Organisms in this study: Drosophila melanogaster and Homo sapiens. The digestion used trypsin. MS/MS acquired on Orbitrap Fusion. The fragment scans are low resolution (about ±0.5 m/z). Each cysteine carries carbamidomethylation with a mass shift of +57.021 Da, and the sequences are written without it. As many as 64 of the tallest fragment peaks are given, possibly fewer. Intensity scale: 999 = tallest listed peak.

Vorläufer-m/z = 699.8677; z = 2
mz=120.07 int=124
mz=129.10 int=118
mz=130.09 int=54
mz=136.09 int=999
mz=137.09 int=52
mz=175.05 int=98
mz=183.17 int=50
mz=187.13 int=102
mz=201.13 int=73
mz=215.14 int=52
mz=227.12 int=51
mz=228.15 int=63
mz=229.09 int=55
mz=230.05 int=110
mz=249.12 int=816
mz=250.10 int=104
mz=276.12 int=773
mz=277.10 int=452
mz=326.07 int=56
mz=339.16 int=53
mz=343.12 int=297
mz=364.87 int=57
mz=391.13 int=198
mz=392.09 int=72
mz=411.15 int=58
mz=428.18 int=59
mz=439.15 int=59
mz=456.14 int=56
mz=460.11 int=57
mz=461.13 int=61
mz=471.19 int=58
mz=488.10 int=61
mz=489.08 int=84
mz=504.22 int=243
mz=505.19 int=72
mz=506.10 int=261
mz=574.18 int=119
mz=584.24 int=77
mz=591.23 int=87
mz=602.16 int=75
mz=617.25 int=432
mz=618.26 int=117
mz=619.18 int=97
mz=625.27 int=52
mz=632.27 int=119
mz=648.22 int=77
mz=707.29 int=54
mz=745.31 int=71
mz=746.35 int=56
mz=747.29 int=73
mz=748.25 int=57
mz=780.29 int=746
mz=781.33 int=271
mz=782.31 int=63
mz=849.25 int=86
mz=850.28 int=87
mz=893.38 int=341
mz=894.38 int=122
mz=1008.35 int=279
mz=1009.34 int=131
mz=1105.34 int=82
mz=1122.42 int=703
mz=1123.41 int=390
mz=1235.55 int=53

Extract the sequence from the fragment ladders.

With a charge of 2+, the precursor at m/z 699.8677 amounts to 1397.721 Da as a neutral molecule.

y series, read from the C-terminus, beginning at water plus a proton (19.018):
y1 175.05: +156.03 = R
y2 276.12: +101.07 = T
y4 504.22: +228.10 = tentatively D + L/I, or E + V, or M + P, or N + N, order unknown
y5 617.25: +113.03 = L/I
y6 780.29: +163.04 = Y
y7 893.38: +113.09 = L/I
y9 1122.42: +229.04 = tentatively D + N, or K/Q + T, order unknown
y10 1235.55: +113.13 = L/I
From: last y ion; to: whole peptide (MH+); difference: 163.18 = Y

Partial sequence: YL<229.04>LYL<228.10>TR. L stands for leucine or isoleucine, which have the same mass.

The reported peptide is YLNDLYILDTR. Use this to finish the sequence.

ND weighs 229.070, for the gap of 229.04.
LD weighs 228.111, for the gap of 228.10.
Total: 1397.719 Da calculated, 1397.721 Da from the precursor.

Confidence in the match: 99%
Assignments: 175.05 is y1, 249.12 is a2, 276.12 is y2, 391.13 is y3 or b3, 488.10 is b4-H2O, 489.08 is b4-NH3, 504.22 is y4, 505.19 is y4+i, 506.10 is b4, 591.23 is a5, 602.16 is b5-NH3, 617.25 is y5, 618.26 is y5+i, 780.29 is y6, 781.33 is y6+i, 893.38 is y7, 894.38 is y7+i, 1008.35 is y8 or b8, 1105.34 is b9-H2O or y9-NH3, 1122.42 is y9, 1235.55 is y10